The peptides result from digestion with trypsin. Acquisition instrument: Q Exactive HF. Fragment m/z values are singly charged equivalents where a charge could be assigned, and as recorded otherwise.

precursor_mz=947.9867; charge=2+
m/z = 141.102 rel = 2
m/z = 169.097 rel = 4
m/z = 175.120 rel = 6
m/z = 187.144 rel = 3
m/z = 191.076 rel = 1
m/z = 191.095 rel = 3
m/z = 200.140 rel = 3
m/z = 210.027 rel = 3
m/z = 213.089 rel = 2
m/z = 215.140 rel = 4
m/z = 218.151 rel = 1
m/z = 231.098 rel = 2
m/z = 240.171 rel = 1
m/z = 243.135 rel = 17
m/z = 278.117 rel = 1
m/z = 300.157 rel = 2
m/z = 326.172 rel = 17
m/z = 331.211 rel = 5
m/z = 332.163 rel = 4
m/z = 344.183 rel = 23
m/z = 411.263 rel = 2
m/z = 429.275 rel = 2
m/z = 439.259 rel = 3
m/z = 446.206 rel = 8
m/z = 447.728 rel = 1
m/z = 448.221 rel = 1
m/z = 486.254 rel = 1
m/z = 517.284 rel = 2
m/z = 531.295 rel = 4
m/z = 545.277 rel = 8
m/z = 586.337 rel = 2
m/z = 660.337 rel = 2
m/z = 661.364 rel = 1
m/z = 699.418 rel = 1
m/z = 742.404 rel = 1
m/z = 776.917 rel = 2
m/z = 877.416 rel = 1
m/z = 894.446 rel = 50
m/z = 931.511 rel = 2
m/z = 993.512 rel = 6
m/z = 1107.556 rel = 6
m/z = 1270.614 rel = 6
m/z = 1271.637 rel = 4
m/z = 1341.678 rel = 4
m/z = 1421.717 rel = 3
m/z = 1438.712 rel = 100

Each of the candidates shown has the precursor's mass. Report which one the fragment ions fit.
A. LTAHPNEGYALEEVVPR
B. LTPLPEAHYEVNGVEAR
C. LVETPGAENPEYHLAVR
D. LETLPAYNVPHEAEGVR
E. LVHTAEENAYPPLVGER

D (LETLPAYNVPHEAEGVR). Ion types: b and y; matched: 2 for A, 4 for B, 1 for C, 13 for D and 3 for E.

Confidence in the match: 0.99
Peak annotations: 141.102 [int(PA-CO)], 169.097 [int(PA)], 175.120 [y1], 213.089 [int(ET-H2O)], 215.140 [a2], 231.098 [int(ET)], 243.135 [b2], 278.117 [int(YN)], 326.172 [b3-H2O], 331.211 [y3], 332.163 [int(PAY)], 344.183 [b3], 439.259 [b4-H2O], 446.206 [int(PAYN)], 447.728 [y8^2], 448.221 [int(AYNV)], 531.295 [y5], 545.277 [y10-H2O^2], 660.337 [y6], 877.416 [y8-NH3], 894.446 [y8], 993.512 [y9], 1107.556 [y10], 1270.614 [y11], 1341.678 [y12], 1438.712 [y13]